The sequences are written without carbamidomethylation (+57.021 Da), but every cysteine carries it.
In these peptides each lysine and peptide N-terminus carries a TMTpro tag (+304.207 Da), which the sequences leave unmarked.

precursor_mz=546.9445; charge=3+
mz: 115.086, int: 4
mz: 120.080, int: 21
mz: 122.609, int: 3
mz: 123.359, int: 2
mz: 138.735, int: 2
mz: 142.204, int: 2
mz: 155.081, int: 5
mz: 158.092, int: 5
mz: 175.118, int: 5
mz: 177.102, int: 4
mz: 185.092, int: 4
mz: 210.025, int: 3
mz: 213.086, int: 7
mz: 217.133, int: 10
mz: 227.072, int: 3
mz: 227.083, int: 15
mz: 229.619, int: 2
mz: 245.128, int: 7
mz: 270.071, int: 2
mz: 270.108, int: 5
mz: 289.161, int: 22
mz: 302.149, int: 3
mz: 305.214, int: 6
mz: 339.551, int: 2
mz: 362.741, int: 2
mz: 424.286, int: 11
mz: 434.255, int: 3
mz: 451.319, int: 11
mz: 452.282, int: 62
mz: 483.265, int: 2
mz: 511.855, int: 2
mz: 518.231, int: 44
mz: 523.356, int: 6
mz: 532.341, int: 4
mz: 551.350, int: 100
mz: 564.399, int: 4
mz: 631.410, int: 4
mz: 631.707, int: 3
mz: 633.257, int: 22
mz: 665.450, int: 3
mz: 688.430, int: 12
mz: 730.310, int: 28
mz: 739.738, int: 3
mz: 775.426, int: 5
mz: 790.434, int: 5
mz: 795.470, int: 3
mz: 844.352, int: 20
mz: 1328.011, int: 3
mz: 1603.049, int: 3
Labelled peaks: 120.080 Imm-F | 155.081 int(GP) | 158.092 y1-17 | 175.118 y1 | 185.092 int(PD-28) | 213.086 int(PD) | 217.133 int(PF-28) | 245.128 int(PF) | 270.108 int(GPD) | 289.161 y3 | 302.149 int(PFG) | 305.214 tag ion | 424.286 a1 | 452.282 b1 | 518.231 y6 | 523.356 a2 | 551.350 b2 | 633.257 y7 | 730.310 y8 | 795.470 b4 | 844.352 y10
Suggested sequence: FVPFGGPDGGDGGR
Confidence: 99%
Mods: only the fixed ones; Chemical formula: C67[13C]7H108N18[15N]2O22; Precursor mass error: -0.4 ppm; Explained intensity: 78%; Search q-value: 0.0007; Observed mass: 1637.812 Da

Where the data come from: Proteins were digested with trypsin. Analysis was carried out on Orbitrap Exploris 480. The peak lists were processed by MaxQuant, which moves fragments of known charge to their 1+ m/z.